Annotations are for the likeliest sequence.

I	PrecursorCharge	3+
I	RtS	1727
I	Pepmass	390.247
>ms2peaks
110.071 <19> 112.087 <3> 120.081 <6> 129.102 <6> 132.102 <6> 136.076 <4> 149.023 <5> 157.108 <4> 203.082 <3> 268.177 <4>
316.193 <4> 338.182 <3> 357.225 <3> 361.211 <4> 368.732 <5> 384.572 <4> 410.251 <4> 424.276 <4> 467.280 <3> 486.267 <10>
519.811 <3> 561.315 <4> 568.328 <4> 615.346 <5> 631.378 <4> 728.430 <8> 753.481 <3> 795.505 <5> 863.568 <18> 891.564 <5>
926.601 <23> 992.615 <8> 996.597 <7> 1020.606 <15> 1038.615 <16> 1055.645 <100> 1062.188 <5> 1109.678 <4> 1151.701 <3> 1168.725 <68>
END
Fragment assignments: y1 +L (132.102), y5 (631.378), y5^2 (316.193), y6 +P (728.430), b2^2 +RR (157.108), b6 (795.505), b3-NH3 (424.276), b7-NH3 (891.564), b8-NH3 (1020.606), precursor-NH3^3 (384.572), precursor (1168.725), immonium R-NH3 (112.087)
Peptide call: RRKPTRLEL - 0.90
Mods: none | Chemical formula: C50H93N19O13 | Calculated mass: 1167.7200 Da | Share of listed intensity explained: 32% | Bonds covered: 5 of 8 | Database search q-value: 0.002 | Protein: Anaphase-promoting complex subunit CDC26 (CDC26, Q8NHZ8) | Residues: 3-11 | Taxon: Homo sapiens | Residues the ladder does not order: T5-R6, L7-E8

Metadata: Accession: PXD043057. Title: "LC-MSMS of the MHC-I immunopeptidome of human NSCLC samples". The sample material stems from Homo sapiens. Conditions of this sample: material: lung tumor tissue; clinical group: non-small cell lung carcinoma; extract: MHC class I immunoprecipitation (W6/32), eluted peptides. Proteolytic digestion was not part of the sample preparation. Spectra were acquired on orbitrap.